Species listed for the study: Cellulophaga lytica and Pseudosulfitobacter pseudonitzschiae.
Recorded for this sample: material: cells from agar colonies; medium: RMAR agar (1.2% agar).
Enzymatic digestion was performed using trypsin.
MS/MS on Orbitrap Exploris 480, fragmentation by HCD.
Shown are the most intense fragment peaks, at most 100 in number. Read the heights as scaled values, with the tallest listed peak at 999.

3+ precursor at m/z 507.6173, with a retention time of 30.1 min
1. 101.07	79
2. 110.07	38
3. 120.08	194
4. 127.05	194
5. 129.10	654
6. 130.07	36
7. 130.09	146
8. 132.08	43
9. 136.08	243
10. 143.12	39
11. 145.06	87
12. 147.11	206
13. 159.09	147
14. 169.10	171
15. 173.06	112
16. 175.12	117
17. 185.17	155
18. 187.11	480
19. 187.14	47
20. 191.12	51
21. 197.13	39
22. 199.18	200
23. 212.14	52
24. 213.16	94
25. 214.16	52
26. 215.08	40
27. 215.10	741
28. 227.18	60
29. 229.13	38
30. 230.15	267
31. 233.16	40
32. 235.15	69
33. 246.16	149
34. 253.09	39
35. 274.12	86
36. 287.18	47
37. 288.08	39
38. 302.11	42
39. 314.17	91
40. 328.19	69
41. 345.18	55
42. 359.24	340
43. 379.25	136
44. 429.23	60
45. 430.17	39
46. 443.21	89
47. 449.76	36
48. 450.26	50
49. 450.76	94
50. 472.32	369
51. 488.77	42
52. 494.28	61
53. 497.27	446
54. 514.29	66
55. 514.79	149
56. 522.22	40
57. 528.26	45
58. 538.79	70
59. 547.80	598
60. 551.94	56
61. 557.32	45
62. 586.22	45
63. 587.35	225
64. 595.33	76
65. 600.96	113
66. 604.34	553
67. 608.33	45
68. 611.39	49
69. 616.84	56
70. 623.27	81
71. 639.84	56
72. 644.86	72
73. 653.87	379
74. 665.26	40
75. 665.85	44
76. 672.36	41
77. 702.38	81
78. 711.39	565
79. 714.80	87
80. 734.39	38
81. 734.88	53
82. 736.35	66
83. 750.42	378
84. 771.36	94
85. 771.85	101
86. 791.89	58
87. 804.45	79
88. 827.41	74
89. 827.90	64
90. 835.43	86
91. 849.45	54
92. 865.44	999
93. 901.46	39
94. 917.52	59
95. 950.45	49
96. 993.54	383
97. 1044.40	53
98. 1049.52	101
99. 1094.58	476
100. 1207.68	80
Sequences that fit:
- VDVLTKDYDIIAR - secure, 99%
Calculated monoisotopic mass: 1519.8246 Da; Error: +3.6 ppm; Intensity explained: 63%; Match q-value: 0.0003; Protein's organism: Cellulophaga lytica
Peak identities: 136.08 is imm. Y, 175.12 is y1, 185.17 is VL-CO internal, 187.11 is a2, 199.18 is II-CO internal, 212.14 is TK-H2O internal, 213.16 is VL internal, 215.10 is b2, 227.18 is II internal, 229.13 is y2-NH3, 230.15 is TK internal, 246.16 is y2, 314.17 is b3, 328.19 is DVL internal, 345.18 is TKD internal, 359.24 is y3, 429.23 is DVLT internal, 472.32 is y4, 497.27 is y8++, 522.22 is KDYD internal, 538.79 is y9-H2O++, 547.80 is y9++, 587.35 is y5, 595.33 is y10-H2O++, 604.34 is y10++, 644.86 is y11-H2O++, 653.87 is y11++, 702.38 is y12-H2O++, 711.39 is y12++, 750.42 is y6, 865.44 is y7, 993.54 is y8, 1049.52 is b9, 1094.58 is y9